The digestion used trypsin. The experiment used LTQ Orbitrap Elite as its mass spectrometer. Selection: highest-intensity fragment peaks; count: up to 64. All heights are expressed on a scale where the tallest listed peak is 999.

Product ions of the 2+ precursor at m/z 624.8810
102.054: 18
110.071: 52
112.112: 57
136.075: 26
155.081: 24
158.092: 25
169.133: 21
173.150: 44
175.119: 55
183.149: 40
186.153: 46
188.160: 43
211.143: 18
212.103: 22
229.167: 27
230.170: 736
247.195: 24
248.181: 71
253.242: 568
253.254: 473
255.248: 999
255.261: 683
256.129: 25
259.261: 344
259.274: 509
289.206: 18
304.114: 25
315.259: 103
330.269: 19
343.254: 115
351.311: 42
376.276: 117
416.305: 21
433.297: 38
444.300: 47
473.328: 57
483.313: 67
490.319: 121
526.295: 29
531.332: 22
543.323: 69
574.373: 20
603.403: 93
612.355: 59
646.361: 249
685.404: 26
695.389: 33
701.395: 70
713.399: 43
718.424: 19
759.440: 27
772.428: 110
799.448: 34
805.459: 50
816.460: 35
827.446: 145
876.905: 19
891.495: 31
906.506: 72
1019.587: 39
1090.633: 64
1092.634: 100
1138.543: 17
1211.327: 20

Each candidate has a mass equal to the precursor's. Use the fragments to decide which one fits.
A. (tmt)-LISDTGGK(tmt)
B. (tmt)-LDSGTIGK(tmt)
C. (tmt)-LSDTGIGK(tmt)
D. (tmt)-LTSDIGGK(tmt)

Selected: D, (tmt)-LTSDIGGK(tmt). Number of matched b and y ions: 7 for A, 5 for B, 7 for C and 13 for D.

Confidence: 0.99
Fragment ions:
mz,ion
376.28,y1
433.30,y2
490.32,y3
603.40,y4
718.42,y5
805.46,y6
906.51,y7
343.25,b1
444.30,b2
531.33,b3
646.36,b4
759.44,b5
816.46,b6
701.40,y5-17
315.26,a1
416.31,a2
230.17,cleaved tag